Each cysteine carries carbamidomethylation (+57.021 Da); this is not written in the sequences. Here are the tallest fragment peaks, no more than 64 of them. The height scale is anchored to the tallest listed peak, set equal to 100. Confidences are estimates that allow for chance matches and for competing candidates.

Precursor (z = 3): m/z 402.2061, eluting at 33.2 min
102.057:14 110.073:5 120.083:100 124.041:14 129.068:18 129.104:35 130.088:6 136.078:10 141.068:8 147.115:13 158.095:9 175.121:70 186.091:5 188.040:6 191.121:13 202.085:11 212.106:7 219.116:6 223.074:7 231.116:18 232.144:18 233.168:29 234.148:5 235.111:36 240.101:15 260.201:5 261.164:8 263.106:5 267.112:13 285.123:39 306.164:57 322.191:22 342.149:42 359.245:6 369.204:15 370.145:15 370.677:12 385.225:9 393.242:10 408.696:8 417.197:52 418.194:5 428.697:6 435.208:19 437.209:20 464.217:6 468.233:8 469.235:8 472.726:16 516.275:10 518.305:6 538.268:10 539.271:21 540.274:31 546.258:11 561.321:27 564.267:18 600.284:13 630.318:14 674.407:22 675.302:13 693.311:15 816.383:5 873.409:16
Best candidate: IFAGGENFHGR
ID confidence: firm
Molecular formula: C54H77N17O15 | Theoretical neutral mass: 1203.5785 Da | Matched intensity: 34% | Observed mass: 1203.596 Da
Annotated peaks:
102.057 14 imm. E
110.073 5 imm. H
120.083 100 imm. F
124.041 14 unassigned
129.068 18 unassigned
129.104 35 unassigned
130.088 6 unassigned
136.078 10 unassigned
141.068 8 unassigned
147.115 13 unassigned
158.095 9 y1-17
175.121 70 y1
186.091 5 AGG internal
188.040 6 unassigned
191.121 13 unassigned
202.085 11 unassigned
212.106 7 unassigned
219.116 6 unassigned
223.074 7 unassigned
231.116 18 unassigned
232.144 18 y2
233.168 29 a2
234.148 5 unassigned
235.111 36 unassigned
240.101 15 unassigned
260.201 5 unassigned
261.164 8 b2
263.106 5 unassigned
267.112 13 unassigned
285.123 39 unassigned
306.164 57 unassigned
322.191 22 unassigned
342.149 42 unassigned
359.245 6 unassigned
369.204 15 y3
370.145 15 unassigned
370.677 12 unassigned
385.225 9 unassigned
393.242 10 unassigned
408.696 8 y7(2+)
417.197 52 unassigned
418.194 5 unassigned
428.697 6 y8-17(2+)
435.208 19 unassigned
437.209 20 y8(2+)
464.217 6 y9-17(2+)
468.233 8 unassigned
469.235 8 unassigned
472.726 16 y9(2+)
516.275 10 y4
518.305 6 unassigned
538.268 10 unassigned
539.271 21 unassigned
540.274 31 unassigned
546.258 11 y10(2+)
561.321 27 unassigned
564.267 18 unassigned
600.284 13 unassigned
630.318 14 y5
674.407 22 unassigned
675.302 13 unassigned
693.311 15 unassigned
816.383 5 y7
873.409 16 y8

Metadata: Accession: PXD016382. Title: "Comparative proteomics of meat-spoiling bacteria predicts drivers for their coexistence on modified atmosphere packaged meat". Sample conditions: material: bacterial cells; medium: meat simulation medium; time: exponential growth phase. The proteins were cleaved with trypsin. Acquisition details: instrument Q Exactive HF-X, fragmentation HCD.